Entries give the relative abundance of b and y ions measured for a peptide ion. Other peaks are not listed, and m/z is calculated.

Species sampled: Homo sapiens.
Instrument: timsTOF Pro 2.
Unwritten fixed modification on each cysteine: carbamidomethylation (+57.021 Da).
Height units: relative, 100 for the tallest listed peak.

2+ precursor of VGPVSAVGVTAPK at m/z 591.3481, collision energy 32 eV
- pk 829.478 100 = y9
- pk 254.150 79 = b3
- pk 1025.599 74 = y11
- pk 572.340 65 = y6
- pk 742.446 61 = y8
- pk 671.409 57 = y7
- pk 938.531 47 = b11
- pk 416.250 40 = y4
- pk 440.250 36 = b5
- pk 515.319 34 = y5
- pk 928.546 29 = y10
- pk 1082.620 29 = y12
- pk 610.356 26 = b7
- pk 667.377 23 = b8
- pk 511.287 21 = b6

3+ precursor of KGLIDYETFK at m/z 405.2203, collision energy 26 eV
- pk 524.271 100 = y4
- pk 299.208 88 = b3
- pk 802.362 79 = y6
- pk 527.319 69 = b5
- pk 395.229 67 = y3
- pk 690.382 46 = b6
- pk 294.181 36 = y2
- pk 412.292 30 = b4
- pk 687.335 24 = y5

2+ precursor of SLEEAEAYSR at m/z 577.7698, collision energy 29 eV
- pk 696.331 100 = y6
- pk 954.416 93 = y8
- pk 496.251 76 = y4
- pk 825.374 70 = y7
- pk 459.209 47 = b4
- pk 625.294 33 = y5
- pk 425.214 29 = y3
- pk 1067.500 16 = y9

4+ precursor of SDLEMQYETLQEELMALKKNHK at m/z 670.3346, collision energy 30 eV
- pk 670.871 100 = y11 2+
- pk 606.350 69 = y10 2+
- pk 734.901 58 = y12 2+
- pk 988.020 36 = y16 2+
- pk 841.967 28 = y14 2+
- pk 576.233 28 = b5
- pk 1052.049 27 = y17 2+
- pk 791.443 24 = y13 2+
- pk 1210.530 23 = b10
- pk 445.193 23 = b4
- pk 767.489 21 = y6
- pk 906.488 21 = y15 2+
- pk 867.355 20 = b7
- pk 838.526 20 = y7
- pk 1097.446 19 = b9
- pk 526.310 18 = y4
- pk 316.150 17 = b3
- pk 704.292 17 = b6
- pk 654.405 14 = y5
- pk 398.215 14 = y3
- pk 996.398 14 = b8
- pk 1082.650 8 = y9
- pk 969.566 4 = y8

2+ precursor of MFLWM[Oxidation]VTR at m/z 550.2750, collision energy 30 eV
- pk 708.350 100 = y5
- pk 821.434 69 = y6
- pk 522.270 50 = y4
- pk 968.502 17 = y7
- pk 375.235 16 = y3
- pk 279.116 9 = b2
- pk 578.280 7 = b4
- pk 276.167 7 = y2
- pk 725.315 6 = b5
- pk 392.200 4 = b3
- pk 925.431 4 = b7

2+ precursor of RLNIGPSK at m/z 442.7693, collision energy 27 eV
- pk 738.426 100 = b7
- pk 554.341 78 = b5
- pk 497.319 47 = b4
- pk 384.235 35 = b3
- pk 331.198 35 = y3
- pk 615.346 30 = y6
- pk 388.219 19 = y4
- pk 651.394 18 = b6
- pk 234.145 17 = y2
- pk 270.192 14 = b2
- pk 501.303 13 = y5
- pk 728.430 9 = y7

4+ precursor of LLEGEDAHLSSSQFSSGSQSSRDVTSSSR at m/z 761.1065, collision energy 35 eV
- pk 1089.007 100 = y21 2+
- pk 837.888 79 = y16 2+
- pk 751.358 77 = y7
- pk 764.353 76 = y15 2+
- pk 757.860 64 = b14 2+
- pk 227.175 57 = b2
- pk 657.309 55 = b6
- pk 720.837 54 = y14 2+
- pk 901.917 49 = y17 2+
- pk 1239.585 48 = b12
- pk 636.331 45 = y6
- pk 1032.465 45 = y20 2+
- pk 533.264 42 = b10 2+
- pk 677.321 39 = y13 2+
- pk 542.282 38 = b5
- pk 865.405 38 = b8
- pk 988.949 35 = y19 2+
- pk 684.326 34 = b13 2+
- pk 541.265 32 = y10 2+
- pk 1157.536 32 = y22 2+
- pk 801.376 30 = b15 2+
- pk 356.218 20 = b3
- pk 489.748 14 = b9 2+
- pk 978.489 14 = b9
- pk 1065.521 14 = b10

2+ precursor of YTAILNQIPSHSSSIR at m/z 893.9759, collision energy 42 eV
- pk 870.443 100 = y8
- pk 983.527 52 = y9
- pk 562.324 41 = b5
- pk 686.358 38 = y6
- pk 336.155 35 = b3
- pk 549.299 32 = y5
- pk 804.425 31 = b7
- pk 917.509 27 = b8
- pk 1325.685 27 = b12
- pk 1225.628 24 = y11
- pk 449.239 23 = b4
- pk 1338.712 16 = y12
- pk 462.267 14 = y4
- pk 1111.585 11 = y10
- pk 773.390 11 = y7
- pk 676.366 6 = b6